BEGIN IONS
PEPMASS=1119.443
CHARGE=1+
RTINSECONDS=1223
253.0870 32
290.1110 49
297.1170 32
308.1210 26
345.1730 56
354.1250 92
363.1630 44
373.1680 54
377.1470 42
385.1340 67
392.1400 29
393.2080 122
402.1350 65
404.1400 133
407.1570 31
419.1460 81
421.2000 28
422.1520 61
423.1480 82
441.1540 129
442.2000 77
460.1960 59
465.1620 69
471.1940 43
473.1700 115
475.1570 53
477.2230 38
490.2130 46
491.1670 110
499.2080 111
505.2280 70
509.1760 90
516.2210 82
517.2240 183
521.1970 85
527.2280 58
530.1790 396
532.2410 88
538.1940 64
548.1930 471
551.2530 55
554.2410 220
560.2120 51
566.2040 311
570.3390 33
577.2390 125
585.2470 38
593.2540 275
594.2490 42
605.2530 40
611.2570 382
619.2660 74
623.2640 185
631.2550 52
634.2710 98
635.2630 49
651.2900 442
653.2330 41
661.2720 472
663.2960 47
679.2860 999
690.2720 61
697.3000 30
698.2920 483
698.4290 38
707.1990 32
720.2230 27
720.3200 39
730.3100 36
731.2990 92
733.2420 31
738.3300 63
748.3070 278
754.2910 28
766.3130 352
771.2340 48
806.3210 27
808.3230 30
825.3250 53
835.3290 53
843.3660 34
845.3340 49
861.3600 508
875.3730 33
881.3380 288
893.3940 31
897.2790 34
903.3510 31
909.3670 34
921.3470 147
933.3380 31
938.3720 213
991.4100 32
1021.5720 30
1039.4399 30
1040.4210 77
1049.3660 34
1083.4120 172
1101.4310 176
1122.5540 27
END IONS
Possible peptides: {"EEYSGLSDGY": "99%"}
Modifications: none; Chemical formula: C48H66N10O21; Bond coverage: 8 of 9; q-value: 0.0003; Organism: Homo sapiens; Measured neutral mass: 1118.436 Da
Annotation:
290.1110	internal YSG-H2O
308.1210	internal YSG
345.1730	internal SGLS
354.1250	y3
373.1680	internal GLSD
421.2000	internal YSGL
422.1520	b3
423.1480	y4-H2O
441.1540	y4
509.1760	b4
548.1930	b5-H2O
554.2410	y5
566.2040	b5
593.2540	y6-H2O
594.2490	y6-H2O isotope
611.2570	y6
651.2900	a6
661.2720	b6-H2O
679.2860	b6
698.2920	y7
738.3300	a7
748.3070	b7-H2O
766.3130	b7
843.3660	y8-H2O
861.3600	y8
881.3380	b8
938.3720	b9
1101.4310	precursor-H2O

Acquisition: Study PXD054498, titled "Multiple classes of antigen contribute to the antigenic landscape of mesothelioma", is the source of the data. The analysed material came from Homo sapiens. No protease was added before measurement. MS instrument: Bruker Daltonics timsTOF series.